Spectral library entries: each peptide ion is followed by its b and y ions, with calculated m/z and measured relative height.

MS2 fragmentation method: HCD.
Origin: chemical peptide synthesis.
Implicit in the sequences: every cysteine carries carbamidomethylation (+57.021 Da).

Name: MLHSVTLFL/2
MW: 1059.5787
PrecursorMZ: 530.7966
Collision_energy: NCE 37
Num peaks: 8
132.102 100 y(1)
279.170 81 y(2)
382.191 98 b(3)
469.223 49 b(4)
568.291 30 b(5)
669.339 65 b(6)
782.423 19 b(7)
929.491 5 b(8)

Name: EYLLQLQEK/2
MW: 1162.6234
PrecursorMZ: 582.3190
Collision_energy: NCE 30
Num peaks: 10
147.113 10 y(1)
276.155 14 y(2)
293.113 55 b(2)
379.724 4 y(6)++
404.214 19 y(3)
406.197 19 b(3)
517.298 61 y(4)
645.357 88 y(5)
758.441 100 y(6)
871.525 63 y(7)

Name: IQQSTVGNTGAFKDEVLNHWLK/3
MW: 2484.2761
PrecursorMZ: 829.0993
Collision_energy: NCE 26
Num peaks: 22
147.113 2 y(1)
242.150 28 b(2)
260.197 1 y(2)
370.208 7 b(3)
446.276 2 y(3)
583.335 1 y(4)
697.378 2 y(5)
714.885 1 y(11)++
778.915 2 y(13)++
810.462 1 y(6)
829.438 100 y(14)++
886.460 4 y(15)++
914.971 18 y(16)++
964.505 11 y(17)++
1015.029 9 y(18)++
1057.527 1 b(11)
1058.545 27 y(19)++
1122.574 35 y(20)++
1153.600 2 y(9)
1170.093 1 b(21)++
1281.695 1 y(10)
1428.763 2 y(11)

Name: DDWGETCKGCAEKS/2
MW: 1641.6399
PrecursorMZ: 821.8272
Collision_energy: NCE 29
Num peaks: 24
231.061 9 b(2)
234.145 43 y(2)
363.187 9 y(3)
417.140 15 b(3)
434.225 8 y(4)
474.162 21 b(4)
520.729 8 y(9)++
585.250 7 y(10)++
594.255 4 y(5)
603.205 15 b(5)
613.761 27 y(11)++
651.277 26 y(6)
704.252 5 b(6)
706.800 100 y(12)++
764.314 15 y(13)++
779.372 13 y(7)
939.402 21 y(8)
1040.450 38 y(9)
1049.399 4 b(9)
1169.493 9 y(10)
1209.430 10 b(10)
1226.514 28 y(11)
1280.467 9 b(11)
1409.510 14 b(12)

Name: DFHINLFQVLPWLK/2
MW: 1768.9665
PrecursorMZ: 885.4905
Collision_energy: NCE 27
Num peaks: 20
147.113 4 y(1)
260.197 10 y(2)
400.162 69 b(3)
513.246 36 b(4)
543.329 100 y(4)
627.289 28 b(5)
656.413 19 y(5)
740.373 31 b(6)
754.443 54 y(12)++
755.481 6 y(6)
827.977 18 y(13)++
883.540 18 y(7)
887.441 10 b(7)
1015.500 22 b(8)
1030.608 29 y(8)
1114.568 38 b(9)
1143.693 16 y(9)
1227.652 66 b(10)
1257.735 65 y(10)
1370.819 26 y(11)

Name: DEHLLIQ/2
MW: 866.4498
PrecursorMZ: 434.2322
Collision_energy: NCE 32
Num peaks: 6
147.076 79 y(1)
260.160 8 y(2)
382.136 85 b(3)
495.220 100 b(4)
608.304 55 b(5)
721.388 5 b(6)

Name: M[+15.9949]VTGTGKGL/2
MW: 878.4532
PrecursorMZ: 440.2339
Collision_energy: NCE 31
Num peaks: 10
132.102 11 y(1)
189.123 20 y(2)
247.111 62 b(2)
317.218 23 y(3)
348.159 10 b(3)
374.240 25 y(4)
475.287 19 y(5)
532.309 39 y(6)
633.357 100 y(7)
732.425 8 y(8)